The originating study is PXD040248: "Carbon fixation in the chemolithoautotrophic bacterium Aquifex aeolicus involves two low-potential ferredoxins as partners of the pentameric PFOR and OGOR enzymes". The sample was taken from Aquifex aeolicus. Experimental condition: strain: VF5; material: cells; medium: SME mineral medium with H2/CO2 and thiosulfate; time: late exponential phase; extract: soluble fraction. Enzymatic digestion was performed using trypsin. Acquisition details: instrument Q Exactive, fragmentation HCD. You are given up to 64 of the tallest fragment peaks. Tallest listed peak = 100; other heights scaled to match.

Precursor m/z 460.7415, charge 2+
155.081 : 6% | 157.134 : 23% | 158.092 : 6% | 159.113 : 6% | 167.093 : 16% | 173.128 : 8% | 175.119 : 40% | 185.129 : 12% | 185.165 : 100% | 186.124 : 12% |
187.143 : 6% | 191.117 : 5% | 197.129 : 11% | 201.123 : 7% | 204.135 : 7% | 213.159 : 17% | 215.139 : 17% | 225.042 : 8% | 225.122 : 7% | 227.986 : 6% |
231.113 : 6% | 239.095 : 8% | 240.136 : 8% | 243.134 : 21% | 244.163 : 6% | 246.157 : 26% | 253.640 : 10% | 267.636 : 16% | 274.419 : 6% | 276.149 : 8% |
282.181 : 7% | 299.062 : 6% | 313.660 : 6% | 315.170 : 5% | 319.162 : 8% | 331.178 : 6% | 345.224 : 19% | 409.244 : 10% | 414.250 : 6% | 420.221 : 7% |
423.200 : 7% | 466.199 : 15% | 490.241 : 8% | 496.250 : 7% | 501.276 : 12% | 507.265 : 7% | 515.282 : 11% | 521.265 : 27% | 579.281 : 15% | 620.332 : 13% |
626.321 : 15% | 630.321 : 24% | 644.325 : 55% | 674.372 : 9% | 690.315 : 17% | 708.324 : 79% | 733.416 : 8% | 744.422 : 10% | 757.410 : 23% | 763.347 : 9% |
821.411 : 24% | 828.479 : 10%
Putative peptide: VIELM[Oxidation]GDK
Probability correct: 0.99
Modifications: oxidation on M5
Chemical formula: C39H69N9O14S
Share of listed intensity explained: 39%
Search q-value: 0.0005
Precursor neutral mass: 919.468 Da
Residues whose order the peaks leave open: G6-K8
What each peak is: a2 at 185.165; b2 at 213.159; y3 at 319.162; y4 at 466.199; y5-CH4SO at 515.282; y5 at 579.281; y6-CH4SO at 644.325; y6-H2O at 690.315; y6 at 708.324; y7-CH4SO at 757.410; y7 at 821.411